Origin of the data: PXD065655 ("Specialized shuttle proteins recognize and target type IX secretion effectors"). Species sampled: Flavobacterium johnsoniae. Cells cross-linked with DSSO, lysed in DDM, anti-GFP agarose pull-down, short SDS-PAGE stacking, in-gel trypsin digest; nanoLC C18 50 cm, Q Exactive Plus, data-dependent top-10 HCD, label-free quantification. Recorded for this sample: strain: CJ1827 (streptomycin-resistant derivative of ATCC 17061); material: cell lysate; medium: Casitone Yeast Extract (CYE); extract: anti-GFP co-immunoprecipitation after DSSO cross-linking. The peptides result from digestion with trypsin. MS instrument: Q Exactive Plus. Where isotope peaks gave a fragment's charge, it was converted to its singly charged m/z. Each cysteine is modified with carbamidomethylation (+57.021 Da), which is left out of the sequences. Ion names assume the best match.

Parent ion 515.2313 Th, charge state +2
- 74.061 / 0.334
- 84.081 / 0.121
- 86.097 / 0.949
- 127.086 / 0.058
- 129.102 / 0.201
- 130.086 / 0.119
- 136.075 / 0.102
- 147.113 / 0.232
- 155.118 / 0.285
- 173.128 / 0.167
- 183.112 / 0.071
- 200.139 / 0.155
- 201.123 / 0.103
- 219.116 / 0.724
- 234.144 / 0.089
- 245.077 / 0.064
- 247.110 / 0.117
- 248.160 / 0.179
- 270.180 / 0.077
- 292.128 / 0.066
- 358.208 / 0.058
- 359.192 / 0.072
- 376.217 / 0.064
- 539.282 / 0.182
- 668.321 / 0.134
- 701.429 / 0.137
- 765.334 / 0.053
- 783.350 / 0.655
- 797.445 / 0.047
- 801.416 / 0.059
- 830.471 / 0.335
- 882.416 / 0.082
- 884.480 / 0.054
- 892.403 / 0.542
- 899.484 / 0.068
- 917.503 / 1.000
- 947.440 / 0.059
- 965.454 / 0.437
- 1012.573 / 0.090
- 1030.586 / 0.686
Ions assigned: 74.061 (Imm-T), 84.081 (Imm-K-NH3), 129.102 (y1-H2O), 130.086 (y1-NH3), 136.075 (Imm-Y), 147.113 (y1), 183.112 (b2-CH4SO), 219.116 (a2), 247.110 (b2), 248.160 (y2), 358.208 (y3-H2O), 359.192 (y3-NH3), 376.217 (y3), 539.282 (y4), 668.321 (y5), 765.334 (y6-H2O), 783.350 (y6), 882.416 (y7)
Interpretation: M[Oxidation]VDEYQTK [near certain, 99%]
Modified residues: oxidation on M1
Chemical formula: C43H68N10O17S
Calculated mass: 1028.4485 Da
Precursor mass error: -0.4 ppm
Bonds covered: 7 of 7
Precursor neutral mass: 1028.448 Da